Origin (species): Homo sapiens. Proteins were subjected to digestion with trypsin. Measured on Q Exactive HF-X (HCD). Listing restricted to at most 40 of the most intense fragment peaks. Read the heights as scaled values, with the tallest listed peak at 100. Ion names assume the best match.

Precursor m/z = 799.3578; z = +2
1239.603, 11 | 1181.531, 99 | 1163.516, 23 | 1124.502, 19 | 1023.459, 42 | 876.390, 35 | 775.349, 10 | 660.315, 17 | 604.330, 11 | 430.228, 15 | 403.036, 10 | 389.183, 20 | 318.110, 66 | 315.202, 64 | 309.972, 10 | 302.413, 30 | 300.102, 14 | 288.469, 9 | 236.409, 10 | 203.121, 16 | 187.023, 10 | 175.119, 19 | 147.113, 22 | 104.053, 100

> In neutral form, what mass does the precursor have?
Neutral mass: 1596.701 Da; formula: (m/z − 1.00728) × 2.

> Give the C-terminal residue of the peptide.
Lysine, written K.

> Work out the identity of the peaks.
[(147.113, "y1"), (315.202, "y3"), (430.228, "y4"), (660.315, "y6"), (775.349, "y7"), (876.390, "y8"), (1023.459, "y9"), (1124.502, "y10"), (1181.531, "y11"), (318.110, "b3"), (1163.516, "y11-H2O"), (300.102, "b3-H2O"), (389.183, "MVGT internal"), (104.053, "immonium M")]

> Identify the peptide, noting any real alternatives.
ADMVGTFTDTEDPAK [0.99]

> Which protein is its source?
Retinol-binding protein 4 (RBP4, P02753), residues 89 to 103.